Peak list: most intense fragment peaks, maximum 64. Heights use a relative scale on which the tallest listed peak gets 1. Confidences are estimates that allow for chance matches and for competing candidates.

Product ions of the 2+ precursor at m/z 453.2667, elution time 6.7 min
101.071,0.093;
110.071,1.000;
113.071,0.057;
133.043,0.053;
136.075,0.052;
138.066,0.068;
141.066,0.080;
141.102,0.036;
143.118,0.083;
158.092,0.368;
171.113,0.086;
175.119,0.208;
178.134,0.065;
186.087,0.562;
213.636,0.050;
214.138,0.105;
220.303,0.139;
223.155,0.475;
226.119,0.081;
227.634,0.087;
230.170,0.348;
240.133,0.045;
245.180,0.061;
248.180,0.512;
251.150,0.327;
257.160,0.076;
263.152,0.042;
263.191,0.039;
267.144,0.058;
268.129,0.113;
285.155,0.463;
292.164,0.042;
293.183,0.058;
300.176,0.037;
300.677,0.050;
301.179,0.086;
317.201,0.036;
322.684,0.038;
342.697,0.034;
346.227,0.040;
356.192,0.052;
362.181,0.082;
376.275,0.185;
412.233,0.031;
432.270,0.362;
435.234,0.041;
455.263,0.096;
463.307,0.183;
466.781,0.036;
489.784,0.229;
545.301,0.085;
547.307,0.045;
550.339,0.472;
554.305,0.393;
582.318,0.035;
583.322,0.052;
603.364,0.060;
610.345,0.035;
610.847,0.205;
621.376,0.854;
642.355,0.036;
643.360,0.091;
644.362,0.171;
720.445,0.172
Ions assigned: 376.28 is y1, 463.31 is y2, 550.34 is y3, 621.38 is y4, 720.45 is y5, 186.09 is b2, 285.16 is b3, 356.19 is b4, 603.36 is y4-H2O, 267.14 is b3-H2O, 268.13 is b3-NH3, 158.09 is a2, 257.16 is a3, 230.17 is tag ion
Top hit: NAVASSK[TMT6plex]
Chance of being right: 98%
Lower-ranked matches: none in contention
Mods: a TMT 6/10/11-plex tag on K7 | Elemental formula: C35[13C]4H69N10[15N]O13 | Theoretical neutral mass: 904.5181 Da | Intensity explained: 39% | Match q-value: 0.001

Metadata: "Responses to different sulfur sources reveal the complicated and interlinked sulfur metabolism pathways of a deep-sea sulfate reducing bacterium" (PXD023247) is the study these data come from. The sample was obtained from Oceanidesulfovibrio marinus. The sample: run type: fraction series; strain: CS1; material: cells. The digestion used trypsin. Peptides were fragmented with HCD and the spectra were recorded on Q Exactive Plus.